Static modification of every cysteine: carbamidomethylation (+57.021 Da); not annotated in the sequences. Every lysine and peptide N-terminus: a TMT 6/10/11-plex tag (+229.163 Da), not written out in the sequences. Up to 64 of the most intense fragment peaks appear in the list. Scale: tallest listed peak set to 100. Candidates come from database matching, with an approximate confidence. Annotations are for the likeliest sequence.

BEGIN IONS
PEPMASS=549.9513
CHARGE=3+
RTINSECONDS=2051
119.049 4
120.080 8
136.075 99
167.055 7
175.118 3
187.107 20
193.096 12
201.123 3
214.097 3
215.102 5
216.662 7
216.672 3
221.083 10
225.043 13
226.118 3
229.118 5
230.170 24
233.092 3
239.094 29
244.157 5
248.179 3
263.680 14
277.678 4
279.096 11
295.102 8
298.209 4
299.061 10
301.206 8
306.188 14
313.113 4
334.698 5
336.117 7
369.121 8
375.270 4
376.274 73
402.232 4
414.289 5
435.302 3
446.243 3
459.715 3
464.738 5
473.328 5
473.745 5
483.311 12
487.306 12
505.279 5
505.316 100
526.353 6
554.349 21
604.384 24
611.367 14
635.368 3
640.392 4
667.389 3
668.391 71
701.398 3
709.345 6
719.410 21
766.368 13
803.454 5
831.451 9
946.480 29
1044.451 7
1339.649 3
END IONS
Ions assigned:
m/z 376.274: y1 +K
m/z 505.316: y2 +E
m/z 604.384: y3 +V
m/z 719.410: y4 +D
m/z 301.206: b1 +A
m/z 414.289: b2 +L
m/z 709.345: b5 +S(+79.97)AG
m/z 766.368: b6 +G
m/z 1044.451: b8 +YD
m/z 487.306: y2-H2O
m/z 244.157: y2-H2O^2
m/z 701.398: y4-H2O
m/z 483.311: b3-H3PO4
m/z 554.349: b4-H3PO4
m/z 611.367: b5-H3PO4
m/z 668.391: b6-H3PO4
m/z 831.451: b7-H3PO4
m/z 946.480: b8-H3PO4
m/z 187.107: internal DV-CO
m/z 201.123: internal VE-CO
m/z 215.102: internal DV
m/z 229.118: internal VE
m/z 279.096: internal YD
m/z 336.117: internal GYD
m/z 136.075: Y immonium
m/z 230.170: cleaved tag
Plausible peptides:
1. ALS(+79.97)AGGYDVEK	0.99
Theoretical neutral mass: 1646.8322 Da
Mass error: -0.1 ppm
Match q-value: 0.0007
Observed mass: 1646.832 Da

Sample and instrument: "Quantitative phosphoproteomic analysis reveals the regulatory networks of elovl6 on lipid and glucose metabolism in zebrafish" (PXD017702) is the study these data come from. Species: Danio rerio. Digestion of the proteins employed trypsin. These are HCD spectra acquired on Q Exactive Plus.